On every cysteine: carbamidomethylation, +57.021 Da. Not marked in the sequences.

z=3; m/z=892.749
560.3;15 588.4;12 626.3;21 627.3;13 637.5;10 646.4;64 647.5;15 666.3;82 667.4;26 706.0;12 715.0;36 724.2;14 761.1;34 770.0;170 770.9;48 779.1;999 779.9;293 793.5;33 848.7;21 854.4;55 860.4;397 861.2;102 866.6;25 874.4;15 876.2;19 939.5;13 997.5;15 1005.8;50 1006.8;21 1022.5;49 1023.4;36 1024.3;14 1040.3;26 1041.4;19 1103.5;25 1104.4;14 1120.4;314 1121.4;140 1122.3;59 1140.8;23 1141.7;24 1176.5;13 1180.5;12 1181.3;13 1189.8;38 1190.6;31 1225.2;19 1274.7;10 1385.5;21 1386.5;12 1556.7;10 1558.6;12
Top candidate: NLAPHHAS[+79.9663]PDPPAPPASASDPHREK
Reliability: moderate
Also possible: n/a
Ions assigned: 666.3: y5, 646.4: y12²⁺, 779.1: y15²⁺, 1189.8: y22²⁺, 793.5: y22³⁺, 1120.4: b10, 1385.5: b13, 770.0: y15-H2O²⁺, 1022.5: b10-H3PO4, 1103.5: b10-NH3, 860.4: p-H3PO4³⁺, 667.4: y5 iso1, 1104.4: b10-NH3 iso1, 1121.4: b10 iso1, 1386.5: b13 iso1

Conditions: Taxonomy: Homo sapiens. CHAPS lysis, anti-NRBP1/2 or IgG immunoprecipitation on Protein G Dynabeads, 4–12% Bis-Tris gel, in-gel trypsin digestion; nanoLC C18 on LTQ Orbitrap XL (TOP5) or Orbitrap Elite (TOP25), data-dependent acquisition. Conditions of this sample: strain: MCF-7; material: cells; extract: immunoprecipitate, in-gel trypsin digest. Digestion was done with trypsin. Low-resolution MS/MS; allow 0.5 m/z on fragment masses.